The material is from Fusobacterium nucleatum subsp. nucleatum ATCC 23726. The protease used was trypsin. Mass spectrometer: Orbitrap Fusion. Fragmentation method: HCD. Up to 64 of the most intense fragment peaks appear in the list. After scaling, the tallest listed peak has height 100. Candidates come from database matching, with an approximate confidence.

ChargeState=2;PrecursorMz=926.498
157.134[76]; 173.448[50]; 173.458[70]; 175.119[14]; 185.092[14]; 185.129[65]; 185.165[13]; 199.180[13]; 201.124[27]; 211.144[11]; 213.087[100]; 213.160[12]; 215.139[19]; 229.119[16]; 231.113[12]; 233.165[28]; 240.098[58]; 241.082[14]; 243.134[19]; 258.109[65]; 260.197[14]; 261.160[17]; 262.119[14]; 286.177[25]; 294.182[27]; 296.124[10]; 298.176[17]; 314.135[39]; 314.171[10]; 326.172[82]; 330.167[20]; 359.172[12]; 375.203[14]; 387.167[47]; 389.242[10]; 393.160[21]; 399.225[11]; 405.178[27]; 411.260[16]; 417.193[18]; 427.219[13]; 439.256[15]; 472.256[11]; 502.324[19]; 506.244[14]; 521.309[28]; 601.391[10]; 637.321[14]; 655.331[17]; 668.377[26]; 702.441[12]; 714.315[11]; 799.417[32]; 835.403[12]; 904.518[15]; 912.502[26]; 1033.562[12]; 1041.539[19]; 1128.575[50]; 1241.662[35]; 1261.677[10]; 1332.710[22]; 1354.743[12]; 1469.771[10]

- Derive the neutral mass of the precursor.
  The neutral mass is 1850.981 Da, from (m/z − 1.00728) × 2.

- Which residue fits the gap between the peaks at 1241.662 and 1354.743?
  The gap is 113.081, which matches leucine or isoleucine (L/I), residue mass 113.084.

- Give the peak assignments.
  294.182 -> y2; 521.309 -> y4; 668.377 -> y5; 799.417 -> y6; 912.502 -> y7; 1041.539 -> y8; 1128.575 -> y9; 1241.662 -> y10; 1354.743 -> y11; 1469.771 -> y12; 185.129 -> b2; 286.177 -> b3; 157.134 -> a2; 296.124 -> int. TPD-H2O; 314.135 -> int. TPD; 326.172 -> int. PDI; 330.167 -> int. LSE; 375.203 -> int. FNL; 393.160 -> int. MFN; 427.219 -> int. ITPD; 439.256 -> int. PDIL; 506.244 -> int. IMFN; 655.331 -> int. PDILSE

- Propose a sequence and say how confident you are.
  1. AITPDILSEIMFNLFK | 0.99
Probably co-isolated: EQFIADLEAMTVLELK/2 at m/z 925.48, with 258.109 -> b2; 260.197 -> y2; 389.242 -> y3; 405.178 -> b3; 502.324 -> y4; 601.391 -> y5; 702.441 -> y6; 904.518 -> y8; 1033.562 -> y9; 1261.677 -> y11; 1332.710 -> y12